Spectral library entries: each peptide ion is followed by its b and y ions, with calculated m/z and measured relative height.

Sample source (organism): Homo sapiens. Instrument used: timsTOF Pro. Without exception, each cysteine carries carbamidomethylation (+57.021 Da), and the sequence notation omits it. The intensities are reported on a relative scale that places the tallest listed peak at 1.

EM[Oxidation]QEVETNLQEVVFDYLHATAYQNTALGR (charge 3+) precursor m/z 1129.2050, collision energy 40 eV
277.085=0.24 [b2], 405.144=0.44 [b3], 517.309=1.00 [y5],
534.186=0.75 [b4], 631.352=0.27 [y6], 633.255=0.83 [b5],
651.831=0.60 [y12(2+)], 708.373=0.76 [y13(2+)], 759.411=0.49 [y7],
762.297=0.27 [b6], 789.905=0.45 [y14(2+)], 920.952=1.00 [y16(2+)],
922.474=0.24 [y8], 970.487=0.11 [y17(2+)], 977.388=0.49 [b8],
1020.021=0.70 [y18(2+)], 1084.542=0.11 [y19(2+)], 1090.472=0.31 [b9],
1094.559=0.83 [y10], 1146.528=0.54 [b19(2+)], 1148.572=0.47 [y20(2+)],
1165.596=0.12 [y11], 1205.114=0.75 [y21(2+)], 1218.531=0.38 [b10],
1232.570=0.43 [b21(2+)], 1262.135=0.75 [y22(2+)], 1312.659=0.56 [y23(2+)],
1377.180=0.55 [y24(2+)], 1426.714=0.81 [y25(2+)], 1485.677=0.28 [b25(2+)],
1491.236=0.70 [y26(2+)], 1555.265=0.82 [y27(2+)]

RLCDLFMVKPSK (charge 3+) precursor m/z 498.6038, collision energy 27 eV
331.198=0.53 [y3], 345.204=0.74 [y6(2+)], 430.223=0.55 [b3],
459.293=0.49 [y4], 545.250=1.00 [b4], 558.361=0.34 [y5],
658.334=0.63 [b5], 669.351=0.44 [y11(2+)], 689.401=0.64 [y6],
805.403=0.38 [b6], 936.443=0.26 [b7], 1035.511=0.10 [b8]

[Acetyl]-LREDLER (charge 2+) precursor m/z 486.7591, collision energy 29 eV
304.162=0.18 [y2], 312.203=0.43 [b2], 417.246=0.90 [y3],
441.246=0.17 [b3], 532.273=0.56 [y4], 556.273=1.00 [b4],
661.315=0.97 [y5], 669.357=0.40 [b5], 798.399=0.27 [b6],
817.416=0.13 [y6]

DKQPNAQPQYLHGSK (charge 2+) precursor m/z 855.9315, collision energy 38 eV
234.145=0.61 [y2], 244.129=0.25 [b2], 291.166=0.80 [y3],
372.188=1.00 [b3], 428.225=0.77 [y4], 469.241=0.44 [b4],
541.309=0.49 [y5], 654.321=0.27 [b6], 704.373=0.68 [y6],
782.379=0.25 [b7], 832.431=0.21 [y7], 929.484=0.71 [y8],
1057.542=0.26 [y9], 1128.580=0.46 [y10], 1170.554=0.76 [b10],
1242.623=0.55 [y11], 1283.638=0.35 [b11], 1339.675=0.22 [y12],
1420.697=0.54 [b12], 1477.718=0.44 [b13]

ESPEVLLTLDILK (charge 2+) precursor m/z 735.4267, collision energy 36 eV
217.082=0.06 [b2], 260.197=0.13 [y2], 314.135=0.07 [b3],
373.281=0.14 [y3], 443.177=0.22 [b4], 488.308=0.28 [y4],
542.246=0.20 [b5], 601.392=0.30 [y5], 655.330=0.15 [b6],
702.440=0.95 [y6], 768.414=0.06 [b7], 815.524=1.00 [y7],
869.461=0.04 [b8], 928.608=0.91 [y8], 982.546=0.03 [b9],
1027.676=0.45 [y9], 1097.573=0.02 [b10], 1156.719=0.11 [y10],
1253.771=0.08 [y11], 1323.741=0.03 [b12]

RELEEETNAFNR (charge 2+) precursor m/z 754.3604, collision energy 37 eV
289.162=0.57 [y2], 657.320=0.30 [b5], 722.358=1.00 [y6],
786.363=0.43 [b6], 851.401=0.47 [y7], 887.411=0.64 [b7],
980.443=0.89 [y8], 1072.491=0.88 [b9], 1219.559=0.68 [b10],
1222.570=0.34 [y10]

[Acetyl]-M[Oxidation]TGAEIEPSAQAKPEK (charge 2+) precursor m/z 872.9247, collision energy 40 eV
373.208=0.62 [y3], 419.159=0.79 [b4], 501.303=0.62 [y4],
548.202=0.85 [b5], 572.340=0.58 [y5], 661.286=0.62 [b6],
700.399=1.00 [y6], 771.436=0.65 [y7], 790.329=0.56 [b7],
955.521=0.86 [y9], 1084.563=0.61 [y10], 1197.647=0.72 [y11],
1326.690=0.32 [y12], 1598.737=0.14 [b15]

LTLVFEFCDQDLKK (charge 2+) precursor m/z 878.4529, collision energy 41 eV
328.223=1.00 [b3], 388.292=0.15 [y3], 427.292=0.38 [b4],
503.319=0.43 [y4], 574.360=0.51 [b5], 631.377=0.36 [y5],
746.404=0.26 [y6], 850.471=0.47 [b7], 906.435=1.00 [y7],
1053.503=0.12 [y8], 1329.614=0.84 [y10], 1368.614=0.27 [b11]

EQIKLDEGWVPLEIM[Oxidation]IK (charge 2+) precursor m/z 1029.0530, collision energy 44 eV
258.108=0.61 [b2], 260.197=0.32 [y2], 371.193=0.38 [b3],
407.232=0.40 [y3], 499.287=0.13 [b4], 520.316=0.37 [y4],
612.372=0.40 [b5], 649.359=0.40 [y5], 727.398=0.11 [b6],
856.441=0.55 [b7], 859.496=1.00 [y7], 913.463=0.27 [b8],
958.564=0.21 [y8], 1099.542=0.26 [b9], 1144.643=0.12 [y9],
1198.610=0.34 [b10], 1201.665=0.24 [y10], 1330.708=0.11 [y11],
1558.819=0.05 [y13], 1686.913=0.05 [y14]